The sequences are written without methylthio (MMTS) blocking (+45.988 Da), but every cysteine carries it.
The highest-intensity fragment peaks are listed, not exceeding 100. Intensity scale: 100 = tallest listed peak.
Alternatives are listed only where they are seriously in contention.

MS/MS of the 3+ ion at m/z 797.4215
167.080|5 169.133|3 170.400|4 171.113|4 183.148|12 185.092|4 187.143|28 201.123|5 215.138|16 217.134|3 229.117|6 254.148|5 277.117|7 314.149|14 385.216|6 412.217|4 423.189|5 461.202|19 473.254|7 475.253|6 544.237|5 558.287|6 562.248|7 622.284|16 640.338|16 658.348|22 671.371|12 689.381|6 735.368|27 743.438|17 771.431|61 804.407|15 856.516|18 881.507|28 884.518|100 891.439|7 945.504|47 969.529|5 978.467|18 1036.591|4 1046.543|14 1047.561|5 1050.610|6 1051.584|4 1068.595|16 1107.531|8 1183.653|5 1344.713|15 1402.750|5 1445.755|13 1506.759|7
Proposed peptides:
- RLDSVSILPSFETPILAQM[Oxidation]EK (strong, 90%)
Modifications: oxidation on M19
Elemental formula: C106H176N26O34S
Calculated monoisotopic mass: 2389.2563 Da
Stretches of unproven order: R1-D3, S4-S6, P9-S10, F11-E12, P14-I15, A17-Q18, M19-K21
Peaks accounted for:
167.080 PS-H2O internal
185.092 PS internal
201.123 SI internal
229.117 LD internal
277.117 FE internal
385.216 b3
423.189 y3
461.202 PSFE internal
473.254 y8(2+)
558.287 y5-CH4SO
562.248 PSFET internal
622.284 y5
640.338 b6-H2O
658.348 b6
671.371 y6-CH4SO
735.368 y6
743.438 a7
771.431 b7
856.516 a8
881.507 y8-CH4SO
884.518 b8
945.504 y8
1046.543 y9
1051.584 b10-NH3
1068.595 b10
1344.713 b12
1445.755 b13
1506.759 y13

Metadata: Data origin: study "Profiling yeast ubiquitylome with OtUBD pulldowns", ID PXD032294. Organism: Saccharomyces cerevisiae. Recorded for this sample: material: whole cell lysate, affinity pulldown eluate; medium: YPD; time: mid-exponential phase. The digestion used trypsin. The measurements were made on Q Exactive.